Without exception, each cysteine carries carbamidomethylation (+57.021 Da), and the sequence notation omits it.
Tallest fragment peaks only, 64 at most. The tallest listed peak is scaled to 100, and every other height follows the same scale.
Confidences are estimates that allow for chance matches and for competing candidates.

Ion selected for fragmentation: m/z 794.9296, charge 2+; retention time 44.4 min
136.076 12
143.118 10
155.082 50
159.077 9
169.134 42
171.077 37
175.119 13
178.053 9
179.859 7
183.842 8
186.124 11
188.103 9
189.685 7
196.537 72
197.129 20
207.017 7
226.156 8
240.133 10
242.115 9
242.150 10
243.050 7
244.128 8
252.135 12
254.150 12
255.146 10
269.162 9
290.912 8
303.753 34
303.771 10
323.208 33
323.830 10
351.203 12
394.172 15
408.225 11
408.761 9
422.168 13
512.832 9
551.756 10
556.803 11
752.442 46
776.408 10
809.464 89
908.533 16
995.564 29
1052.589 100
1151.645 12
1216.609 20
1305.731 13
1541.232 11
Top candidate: GEPGPVGSVGPVGAVGPR (90%)
Modifications: none
Elemental formula: C69H113N21O22
Calculated monoisotopic mass: 1587.8369 Da
Precursor error: +4.9 ppm
Matched intensity: 41%
Cleavages seen: 8 of 17
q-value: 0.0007
Source protein: Collagen type I alpha 2 chain (COL1A2, F6RTI8)
Protein positions: 977-994
Residues the ladder does not order: G1-P3, G4-P5, P11-P17
Ions assigned:
136.076 12 ?
143.118 10 ?
155.082 50 ?
159.077 9 a2
169.134 42 ?
171.077 37 ?
175.119 13 y1
178.053 9 ?
179.859 7 ?
183.842 8 ?
186.124 11 ?
188.103 9 ?
189.685 7 ?
196.537 72 ?
197.129 20 ?
207.017 7 ?
226.156 8 ?
240.133 10 ?
242.115 9 ?
242.150 10 ?
243.050 7 ?
244.128 8 internal-VGS
252.135 12 internal-PGP
254.150 12 internal-GPV
255.146 10 y2-17
269.162 9 ?
290.912 8 ?
303.753 34 ?
303.771 10 ?
323.208 33 ?
323.830 10 ?
351.203 12 internal-PGPV
394.172 15 ?
408.225 11 internal-PGPVG
408.761 9 ?
422.168 13 ?
512.832 9 ?
551.756 10 ?
556.803 11 ?
752.442 46 y8
776.408 10 ?
809.464 89 y9
908.533 16 y10
995.564 29 y11
1052.589 100 y12
1151.645 12 y13
1216.609 20 ?
1305.731 13 y15
1541.232 11 ?

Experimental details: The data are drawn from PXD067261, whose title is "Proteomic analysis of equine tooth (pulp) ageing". In terms of species, the sample is from Equus caballus. Experimental condition: material: dental pulp of cheek tooth; extract: guanidine hydrochloride extract. Enzymatic digestion was performed using trypsin. Which instrument? Q Exactive HF.